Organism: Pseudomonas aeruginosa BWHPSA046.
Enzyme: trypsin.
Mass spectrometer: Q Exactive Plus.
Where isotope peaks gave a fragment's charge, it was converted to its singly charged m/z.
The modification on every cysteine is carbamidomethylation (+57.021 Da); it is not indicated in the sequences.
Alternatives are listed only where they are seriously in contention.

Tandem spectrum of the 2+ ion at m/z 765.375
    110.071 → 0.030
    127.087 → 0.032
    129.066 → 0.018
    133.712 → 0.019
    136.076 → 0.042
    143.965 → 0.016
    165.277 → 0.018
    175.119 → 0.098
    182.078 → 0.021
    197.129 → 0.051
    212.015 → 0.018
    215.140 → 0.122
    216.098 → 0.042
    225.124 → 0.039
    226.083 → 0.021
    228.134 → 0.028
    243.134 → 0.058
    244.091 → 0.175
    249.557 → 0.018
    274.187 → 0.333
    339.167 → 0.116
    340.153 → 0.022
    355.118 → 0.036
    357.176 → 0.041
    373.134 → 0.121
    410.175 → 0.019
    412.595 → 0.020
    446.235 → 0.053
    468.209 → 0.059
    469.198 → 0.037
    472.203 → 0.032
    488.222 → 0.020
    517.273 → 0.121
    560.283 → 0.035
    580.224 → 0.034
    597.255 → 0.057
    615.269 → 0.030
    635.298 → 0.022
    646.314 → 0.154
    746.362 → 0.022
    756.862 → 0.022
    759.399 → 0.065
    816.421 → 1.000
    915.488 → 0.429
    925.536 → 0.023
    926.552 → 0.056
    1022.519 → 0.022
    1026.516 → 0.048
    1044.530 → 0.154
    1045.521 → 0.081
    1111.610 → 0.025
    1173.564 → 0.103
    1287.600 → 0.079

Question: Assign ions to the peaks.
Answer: 816.421 [y8]; 915.488 [y9]; 274.187 [y2]; 244.091 [internal NE]; 1044.530 [y10]; 646.314 [y6]; 215.140 [a2]; 517.273 [y5]; 373.134 [internal NEE]; 339.167 [b3-H2O]; 1173.564 [y11]; 175.119 [y1]; 759.399 [y7]; 468.209 [b4-H2O]; 243.134 [b2]; 597.255 [b5-H2O]; 446.235 [y4]; 1026.516 [y10-H2O]; 216.098 [internal NE-CO]; 357.176 [b3]; 225.124 [b2-H2O]; 472.203 [internal NEEV]; 228.134 [internal LN]; 756.862 [parent-NH3^2+]; 340.153 [b3-NH3]; 226.083 [internal NE-H2O]; 129.066 [internal AG]

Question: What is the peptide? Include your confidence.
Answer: ELNEEVGLEAGDVR
Est. probability: 99%

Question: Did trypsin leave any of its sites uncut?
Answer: The peptide contains none.